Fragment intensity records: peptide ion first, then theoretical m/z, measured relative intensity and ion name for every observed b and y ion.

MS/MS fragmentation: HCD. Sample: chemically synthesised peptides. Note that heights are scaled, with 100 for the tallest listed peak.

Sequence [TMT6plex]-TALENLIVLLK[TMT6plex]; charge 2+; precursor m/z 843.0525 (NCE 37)
331.218 / 42 <b1>
376.276 / 90 <y1>
402.255 / 60 <b2>
489.360 / 62 <y2>
515.339 / 41 <b3>
602.444 / 71 <y3>
644.382 / 56 <b4>
701.512 / 61 <y4>
758.425 / 79 <b5>
814.596 / 37 <y5>
871.509 / 100 <b6>
927.680 / 14 <y6>
984.593 / 92 <b7>
1041.723 / 24 <y7>
1083.661 / 66 <b8>
1170.766 / 20 <y8>
1196.745 / 36 <b9>
1283.850 / 11 <y9>
1309.829 / 13 <b10>
1354.887 / 10 <y10>

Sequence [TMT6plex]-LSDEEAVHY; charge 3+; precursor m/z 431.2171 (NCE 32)
182.081 / 13 <y1>
319.140 / 100 <y2>
418.208 / 16 <y3>
430.286 / 16 <b2>
489.246 / 23 <y4>
545.313 / 45 <b3>
618.288 / 18 <y5>
674.356 / 20 <b4>
747.331 / 2 <y6>
803.398 / 4 <b5>
862.358 / 3 <y7>
874.436 / 3 <b6>
973.504 / 3 <b7>

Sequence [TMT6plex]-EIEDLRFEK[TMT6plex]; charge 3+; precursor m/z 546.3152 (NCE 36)
253.163 / 4 <y2++>
359.213 / 6 <b1>
376.276 / 5 <y1>
404.748 / 1 <y4++>
461.290 / 100 <y5++>
472.297 / 3 <b2>
493.279 / 2 <b6++>
505.318 / 4 <y2>
518.803 / 2 <y6++>
601.339 / 5 <b3>
639.866 / 2 <y8++>
652.387 / 9 <y3>
716.366 / 45 <b4>
829.450 / 1 <b5>

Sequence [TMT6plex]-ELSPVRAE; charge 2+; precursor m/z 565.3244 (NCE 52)
148.060 / 14 <y1>
219.098 / 9 <y2>
359.213 / 75 <b1>
375.199 / 10 <y3>
472.297 / 56 <b2>
559.329 / 100 <b3>
571.320 / 11 <y5>
658.352 / 6 <y6>
755.450 / 5 <b5>
771.436 / 12 <y7>

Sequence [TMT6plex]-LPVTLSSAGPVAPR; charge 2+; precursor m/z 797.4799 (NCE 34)
175.119 / 2 <y1>
272.172 / 5 <y2>
343.254 / 100 <b1>
440.307 / 3 <b2>
596.352 / 4 <y6>
626.356 / 3 <y13++>
640.423 / 5 <b4>
667.389 / 3 <y7>
753.507 / 3 <b5>
754.421 / 4 <y8>
840.539 / 2 <b6>
841.453 / 9 <y9>
927.571 / 1 <b7>
954.537 / 5 <y10>
998.608 / 2 <b8>
1055.584 / 13 <y11>
1154.653 / 3 <y12>
1251.706 / 88 <y13>
1322.788 / 2 <b12>

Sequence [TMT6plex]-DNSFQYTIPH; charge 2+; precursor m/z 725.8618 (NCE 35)
156.077 / 63 <y1>
253.130 / 100 <y2>
345.197 / 6 <b1>
366.214 / 2 <y3>
459.240 / 4 <b2>
546.272 / 14 <b3>
693.341 / 16 <b4>
821.399 / 26 <b5>
984.462 / 14 <b6>
1085.510 / 17 <b7>
1198.594 / 4 <b8>

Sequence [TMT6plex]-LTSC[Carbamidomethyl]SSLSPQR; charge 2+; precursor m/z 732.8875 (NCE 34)
175.119 / 100 <y1>
343.254 / 95 <b1>
400.230 / 37 <y3>
444.302 / 47 <b2>
487.262 / 26 <y4>
531.334 / 16 <b3>
600.346 / 16 <y5>
687.378 / 42 <y6>
691.365 / 21 <b4>
774.410 / 21 <y7>
778.397 / 37 <b5>
865.429 / 42 <b6>
934.441 / 21 <y8>
978.513 / 42 <b7>
1021.473 / 37 <y9>
1065.545 / 84 <b8>
1122.521 / 89 <y10>
1290.656 / 21 <b10>

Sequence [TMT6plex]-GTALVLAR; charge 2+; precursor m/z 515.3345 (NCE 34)
175.119 / 89 <y1>
246.156 / 6 <y2>
287.192 / 7 <b1>
359.240 / 2 <y3>
388.239 / 7 <b2>
458.309 / 4 <y4>
459.276 / 17 <b3>
571.393 / 4 <y5>
572.361 / 68 <b4>
642.430 / 8 <y6>
671.429 / 100 <b5>
743.477 / 7 <y7>
784.513 / 50 <b6>
855.550 / 26 <b7>

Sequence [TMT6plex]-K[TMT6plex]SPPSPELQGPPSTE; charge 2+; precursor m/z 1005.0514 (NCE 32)
249.108 / 4 <y2>
336.140 / 1 <y3>
433.193 / 20 <y4>
530.246 / 100 <y5>
587.267 / 25 <y6>
587.428 / 28 <b1>
591.350 / 35 <b7++>
647.892 / 20 <b8++>
674.460 / 29 <b2>
711.922 / 27 <b9++>
715.326 / 3 <y7>
740.432 / 39 <b10++>
788.959 / 7 <b11++>
828.410 / 1 <y8>
881.001 / 3 <b13++>
931.525 / 1 <b14++>
955.598 / 15 <b5>
1054.505 / 2 <y10>
1181.693 / 11 <b7>
1294.777 / 8 <b8>
1335.643 / 2 <y13>
1422.836 / 12 <b9>
1479.857 / 9 <b10>

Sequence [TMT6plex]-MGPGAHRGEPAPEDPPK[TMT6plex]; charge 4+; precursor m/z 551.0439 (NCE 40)
237.168 / 18 <y2++>
285.694 / 48 <y3++>
361.211 / 8 <b1>
374.861 / 6 <b9+++>
376.276 / 45 <y1>
407.212 / 12 <b10+++>
418.232 / 7 <b2>
430.891 / 3 <b11+++>
468.755 / 5 <b7++>
473.328 / 100 <y2>
497.266 / 3 <b8++>
561.787 / 31 <b9++>
570.381 / 37 <y3>
572.306 / 3 <b4>
610.314 / 16 <b10++>
633.332 / 2 <y10++>
643.344 / 4 <b5>
645.832 / 56 <b11++>
758.880 / 9 <b13++>
780.402 / 7 <b6>
816.393 / 25 <b14++>